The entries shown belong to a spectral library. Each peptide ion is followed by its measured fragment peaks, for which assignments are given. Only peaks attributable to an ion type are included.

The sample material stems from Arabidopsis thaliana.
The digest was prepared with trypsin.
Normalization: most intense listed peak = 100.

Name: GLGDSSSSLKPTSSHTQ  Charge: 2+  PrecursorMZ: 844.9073
1304.633: 9 [b14], 1259.608: 11 [y12], 1172.583: 22 [y11],
1085.551: 18 [y10], 932.458: 7 [b10], 867.421: 8 [y8-H2O],
835.898: 71 [precursor-H2O²⁺], 804.368: 5 [b9], 786.357: 6 [b9-H2O],
759.854: 9 [y15²⁺], 757.344: 100 [y7], 739.337: 29 [y7-H2O],
673.828: 7 [y13²⁺], 660.291: 4 [y6], 517.220: 3 [b6],
510.230: 4 [internal-PTSSH], 472.212: 5 [y4], 430.190: 5 [b5],
385.181: 13 [y3], 367.171: 7 [y3-H2O], 343.159: 5 [b4],
260.088: 4 [internal-GDS], 248.123: 22 [y2], 228.132: 3 [b3],
171.112: 14 [b2], 147.076: 2 [y1], 143.118: 17 [a2]
Estimated probability: 99%